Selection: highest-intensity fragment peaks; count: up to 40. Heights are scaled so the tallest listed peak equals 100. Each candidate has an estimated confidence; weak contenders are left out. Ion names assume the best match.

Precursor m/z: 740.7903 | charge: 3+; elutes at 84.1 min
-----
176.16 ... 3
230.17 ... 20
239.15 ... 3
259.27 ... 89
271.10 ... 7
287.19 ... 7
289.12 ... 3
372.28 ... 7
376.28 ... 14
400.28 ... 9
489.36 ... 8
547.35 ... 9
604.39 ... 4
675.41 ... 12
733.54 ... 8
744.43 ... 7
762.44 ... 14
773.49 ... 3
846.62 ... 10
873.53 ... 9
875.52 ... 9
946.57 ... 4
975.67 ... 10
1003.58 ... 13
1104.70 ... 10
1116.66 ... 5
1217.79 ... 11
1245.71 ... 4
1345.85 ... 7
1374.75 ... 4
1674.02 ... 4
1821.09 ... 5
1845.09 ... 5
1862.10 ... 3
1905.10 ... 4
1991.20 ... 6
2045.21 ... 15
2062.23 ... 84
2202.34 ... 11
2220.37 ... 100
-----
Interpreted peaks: 376.28 y1; 733.54 y2; 846.62 y3; 975.67 y4; 1104.70 y5; 1217.79 y6; 1345.85 y7; 773.49 y9(2+); 1674.02 y10; 1821.09 y11; 287.19 b1; 400.28 b2; 547.35 b3; 675.41 b4; 762.44 b5; 875.52 b6; 1003.58 b7; 1116.66 b8; 1245.71 b9; 1374.75 b10; 1845.09 b12; 744.43 b5-H2O; 372.28 a2; 2220.37 precursor; 230.17 intact tag
Best hit: [TMT6plex]-GIFQSLQIEELK[TMT6plex]K[TMT6plex] (secure)
Mods: a TMT 6/10/11-plex tag on the N-terminus, a TMT 6/10/11-plex tag on K12 and a TMT 6/10/11-plex tag on K13
Theoretical neutral mass: 2219.3498 Da
Mass error: -0.3 ppm
Matched intensity: 55%
Backbone bonds with an ion: 12 of 12
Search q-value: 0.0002
Protein's organism: Bacillus subtilis
Observed mass: 2219.349 Da
Order taken from the database: none

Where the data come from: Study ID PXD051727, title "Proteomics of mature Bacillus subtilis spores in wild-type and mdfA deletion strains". The sample is from Bacillus subtilis PY79. Recorded for this sample: strain: PY79; material: mature spores; extract: high pH reversed-phase peptide fraction; fraction: 7. Protease for the digest: trypsin. Spectra from Orbitrap Fusion.